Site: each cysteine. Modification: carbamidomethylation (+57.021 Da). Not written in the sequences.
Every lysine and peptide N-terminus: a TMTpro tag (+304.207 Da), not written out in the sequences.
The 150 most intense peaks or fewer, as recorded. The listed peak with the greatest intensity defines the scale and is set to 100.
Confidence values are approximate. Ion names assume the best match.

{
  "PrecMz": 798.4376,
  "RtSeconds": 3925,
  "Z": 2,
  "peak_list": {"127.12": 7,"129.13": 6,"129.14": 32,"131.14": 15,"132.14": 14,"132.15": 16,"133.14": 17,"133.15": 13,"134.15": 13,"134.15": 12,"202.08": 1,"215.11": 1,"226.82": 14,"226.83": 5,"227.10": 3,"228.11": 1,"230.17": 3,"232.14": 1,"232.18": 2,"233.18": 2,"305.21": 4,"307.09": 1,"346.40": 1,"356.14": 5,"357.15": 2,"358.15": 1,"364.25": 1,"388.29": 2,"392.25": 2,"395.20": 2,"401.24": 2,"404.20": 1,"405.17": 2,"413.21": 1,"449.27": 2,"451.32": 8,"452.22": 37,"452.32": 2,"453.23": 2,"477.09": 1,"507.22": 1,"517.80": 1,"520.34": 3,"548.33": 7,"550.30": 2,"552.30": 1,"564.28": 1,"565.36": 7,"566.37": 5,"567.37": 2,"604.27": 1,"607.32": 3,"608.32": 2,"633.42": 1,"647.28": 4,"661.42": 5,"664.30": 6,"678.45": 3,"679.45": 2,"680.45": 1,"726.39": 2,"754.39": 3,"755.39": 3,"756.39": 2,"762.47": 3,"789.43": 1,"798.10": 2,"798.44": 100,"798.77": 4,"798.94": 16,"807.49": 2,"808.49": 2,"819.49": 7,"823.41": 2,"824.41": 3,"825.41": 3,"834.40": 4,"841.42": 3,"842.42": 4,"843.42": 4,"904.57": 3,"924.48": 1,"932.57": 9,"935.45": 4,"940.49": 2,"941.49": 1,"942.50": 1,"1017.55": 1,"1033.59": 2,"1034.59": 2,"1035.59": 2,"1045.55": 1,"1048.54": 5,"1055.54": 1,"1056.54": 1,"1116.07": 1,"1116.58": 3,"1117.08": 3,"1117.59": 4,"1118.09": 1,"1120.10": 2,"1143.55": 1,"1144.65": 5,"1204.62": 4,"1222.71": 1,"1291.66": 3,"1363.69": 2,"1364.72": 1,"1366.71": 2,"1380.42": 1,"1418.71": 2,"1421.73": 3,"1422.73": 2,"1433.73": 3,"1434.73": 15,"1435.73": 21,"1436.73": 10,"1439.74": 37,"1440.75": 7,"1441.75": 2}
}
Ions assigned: [(127.12, "reporter"), (129.13, "reporter"), (129.14, "reporter"), (131.14, "reporter"), (132.14, "reporter"), (132.15, "reporter"), (133.14, "reporter"), (133.15, "reporter"), (134.15, "reporter"), (134.15, "reporter"), (215.11, "y(2)-NH3+"), (232.14, "y(2)+"), (305.21, "cleaved tag"), (364.25, "a(1)+"), (392.25, "b(1)+"), (395.20, "y(3)+"), (449.27, "b(2)+"), (452.22, "y(4)+"), (453.23, "y(4)+ M+1"), (520.34, "a(3)+"), (548.33, "b(3)+"), (647.28, "y(6)-NH3+"), (661.42, "b(4)+"), (664.30, "y(6)+"), (762.47, "b(5)+"), (789.43, "parent-H2O++"), (798.44, "parent++"), (798.94, "parent++ M+1"), (819.49, "b(6)+"), (834.40, "y(8)+"), (904.57, "a(7)+"), (932.57, "b(7)+"), (935.45, "y(9)+"), (1048.54, "y(10)+"), (1144.65, "b(9)+"), (1204.62, "y(12)+"), (1364.72, "b(11)+")]
Peptide candidates:
* SGVLTGLPDGYGR (99%)
Chemical formula: C64[13C]7H115N17[15N]2O22
Monoisotopic mass: 1594.8640 Da
Explained intensity: 59%
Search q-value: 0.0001
Observed mass: 1594.861 Da
Order not fixed by the main ion series: P8-D9, G12-R13
Probably co-isolated: MNGFSVNSTNPEEINK (3+, m/z 797.08): y(1)+ 451.32, b(2)+ 550.30, y(2)+ 565.36, b(3)+ 607.32, y(3)+ 678.45, b(4)+ 754.39, y(4)+ 807.49, b(5)+ 841.42, b(6)+ 940.49, y(6)+ 1033.59

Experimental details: The sample was digested using trypsin. MS used: Orbitrap Fusion Lumos.